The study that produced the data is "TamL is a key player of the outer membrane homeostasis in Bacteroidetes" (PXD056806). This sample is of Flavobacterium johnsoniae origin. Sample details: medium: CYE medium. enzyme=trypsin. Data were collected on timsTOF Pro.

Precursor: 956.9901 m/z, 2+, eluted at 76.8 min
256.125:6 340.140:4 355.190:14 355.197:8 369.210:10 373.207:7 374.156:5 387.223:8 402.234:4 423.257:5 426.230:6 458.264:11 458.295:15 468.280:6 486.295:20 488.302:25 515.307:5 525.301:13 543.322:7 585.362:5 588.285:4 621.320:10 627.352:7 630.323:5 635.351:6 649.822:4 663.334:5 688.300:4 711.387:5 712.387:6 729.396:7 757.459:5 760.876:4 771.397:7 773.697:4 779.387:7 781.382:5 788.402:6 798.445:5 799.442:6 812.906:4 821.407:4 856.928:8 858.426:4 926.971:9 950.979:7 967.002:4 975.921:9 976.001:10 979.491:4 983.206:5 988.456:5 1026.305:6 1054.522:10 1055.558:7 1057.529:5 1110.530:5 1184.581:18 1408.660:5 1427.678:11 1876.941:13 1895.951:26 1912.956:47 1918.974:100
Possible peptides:
1) VTATLGWEQEYFLIDK, 99%
PTMs: none | Intensity explained: 38% | Backbone bonds with an ion: 9 of 15 | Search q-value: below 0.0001 | Measured neutral mass: 1911.966 Da | Residues whose order the peaks leave open: V1-T2, Q9-E10, Y11-F12, L13-K16
Peak labels:
ion	m/z
b4-H2O+	355.20
b4+	373.21
int. TATL	387.22
a5+	458.30
b5-H2O+	468.28
b5+	486.30
y4+	488.30
b6-H2O+	525.30
b6+	543.32
b7-H2O+	711.39
b7+	729.40
y6+	798.45
y13-NH3++	812.91
y13++	821.41
y14++	856.93
b8+	858.43
y8+	1055.56
y9+	1184.58
b12-NH3+	1408.66
y11+	1427.68
parent+	1912.96